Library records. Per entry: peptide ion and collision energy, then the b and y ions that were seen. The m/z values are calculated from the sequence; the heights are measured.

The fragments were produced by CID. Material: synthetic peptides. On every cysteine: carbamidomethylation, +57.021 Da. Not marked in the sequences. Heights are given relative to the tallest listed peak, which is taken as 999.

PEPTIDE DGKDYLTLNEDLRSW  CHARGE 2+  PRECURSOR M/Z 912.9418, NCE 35
292.129 10 y2
301.151 30 b3
416.178 140 b4
448.230 130 y3
561.314 749 y4
579.241 120 b5
676.341 190 y5
692.325 310 b6
762.870 10 y12^2
767.381 250 b13^2
793.373 140 b7
805.384 160 y6
810.897 130 b14^2
826.918 150 y13^2
855.428 599 y14^2
919.427 500 y7
1020.500 50 b9
1032.511 490 y8
1133.559 999 y9
1149.542 120 b10
1246.643 460 y10
1264.569 470 b11
1377.653 70 b12
1409.706 320 y11
1524.733 230 y12
1533.754 20 b13

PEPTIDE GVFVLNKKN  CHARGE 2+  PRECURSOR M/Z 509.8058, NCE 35
157.097 20 b2
261.156 50 y2
304.166 240 b3
358.227 80 y6^2
379.732 20 b7^2
389.251 50 y3
403.234 130 b4
431.761 739 y7^2
443.779 160 b8^2
481.295 999 y8^2
503.294 110 y4
516.318 30 b5
616.378 390 y5
630.361 140 b6
715.446 210 y6
758.456 50 b7
862.515 120 y7
886.551 150 b8

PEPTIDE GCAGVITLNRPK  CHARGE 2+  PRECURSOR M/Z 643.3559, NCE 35
218.059 20 b2
244.166 60 y2
289.096 30 b3
346.118 50 b4
364.724 20 y6^2
400.267 80 y3
421.266 40 y7^2
445.186 160 b5
470.801 30 y8^2
499.311 180 y9^2
514.310 220 y4
534.830 240 y10^2
558.270 100 b6
570.303 10 b11^2
614.845 40 y11^2
627.394 240 y5
659.318 20 b7
728.441 809 y6
772.402 30 b8
841.525 999 y7
940.594 90 y8
997.615 170 y9
1042.546 190 b10
1068.652 110 y10

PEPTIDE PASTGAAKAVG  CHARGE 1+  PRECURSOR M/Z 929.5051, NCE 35
374.240 20 y4
445.277 10 y5
485.235 30 b6
516.314 20 y6
556.273 70 b7
573.336 30 y7
674.383 10 y8
684.367 240 b8
755.405 360 b9
761.415 40 y9
832.452 10 y10
854.473 999 b10

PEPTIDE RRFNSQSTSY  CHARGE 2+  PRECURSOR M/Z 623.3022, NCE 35
269.113 599 y2
313.210 300 b2
331.180 100 b5^2
370.161 100 y3
395.209 300 b6^2
438.725 400 b7^2
457.193 100 y4
460.278 100 b3
489.249 500 b8^2
532.765 999 b9^2
574.321 300 b4
1089.496 100 y9

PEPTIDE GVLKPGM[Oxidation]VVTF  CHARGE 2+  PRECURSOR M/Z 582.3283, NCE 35
166.086 20 y1
267.134 599 y2
270.181 130 b3
366.202 60 y3
398.276 180 b4
399.731 60 b8^2
447.741 20 y8^2
449.265 150 b9^2
465.271 50 y4
499.789 999 b10^2
504.283 230 y9^2
552.350 10 b6
553.818 160 y10^2
699.386 70 b7
766.380 490 y7
798.454 190 b8
894.475 200 y8
897.523 989 b9
998.570 150 b10
1007.559 40 y9

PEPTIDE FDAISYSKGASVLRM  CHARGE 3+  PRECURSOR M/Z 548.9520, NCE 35
263.103 170 b2
303.176 10 y5^2
306.159 30 y2
334.140 150 b3
367.205 20 y7^2
419.243 220 y3
431.252 50 y8^2
447.224 100 b4
474.768 130 y9^2
485.237 320 b9^2
518.312 100 y4
520.756 999 b10^2
534.256 140 b5
556.300 70 y10^2
564.272 30 b11^2
599.816 709 y11^2
605.344 150 y5
613.806 70 b12^2
656.358 380 y12^2
670.348 40 b13^2
676.381 50 y6
691.877 420 y13^2
697.319 40 b6
733.403 100 y7
748.399 140 b14^2
749.390 180 y14^2
784.351 40 b7
912.446 20 b8
948.530 30 y9
1040.505 20 b10

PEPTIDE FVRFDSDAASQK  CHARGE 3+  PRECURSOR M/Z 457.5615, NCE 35
147.113 30 y1
217.124 40 y4^2
247.144 140 b2
252.642 110 y5^2
275.171 20 y2
275.660 10 b4^2
310.156 80 y6^2
333.174 180 b5^2
353.672 100 y7^2
362.203 639 y3
376.690 140 b6^2
403.245 60 b3
411.185 30 y8^2
433.241 949 y4
434.203 999 b7^2
469.722 220 b8^2
504.278 509 y5
505.241 350 b9^2
548.757 30 b10^2
550.314 20 b4
562.770 759 y10^2
612.304 110 y11^2
619.305 180 y6
665.341 120 b5
706.337 80 y7
752.373 100 b6
821.364 20 y8
867.400 150 b7
938.437 50 b8

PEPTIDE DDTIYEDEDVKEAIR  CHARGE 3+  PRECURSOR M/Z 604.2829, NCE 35
231.061 37 b2
332.109 86 b3
358.227 49 y6^2
415.740 25 y7^2
445.193 111 b4
480.261 62 y8^2
488.283 25 y4
537.775 62 y9^2
683.828 999 y11^2
740.370 358 y12^2
790.894 358 y13^2

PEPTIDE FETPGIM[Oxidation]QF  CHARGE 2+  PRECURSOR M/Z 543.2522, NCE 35
166.086 80 y1
277.118 160 b2
294.145 70 y2
378.166 859 b3
441.180 709 y3
532.240 20 b5
554.264 10 y4
611.286 20 y5
645.324 629 b6
708.339 999 y6
792.360 90 b7
809.386 40 y7
920.418 200 b8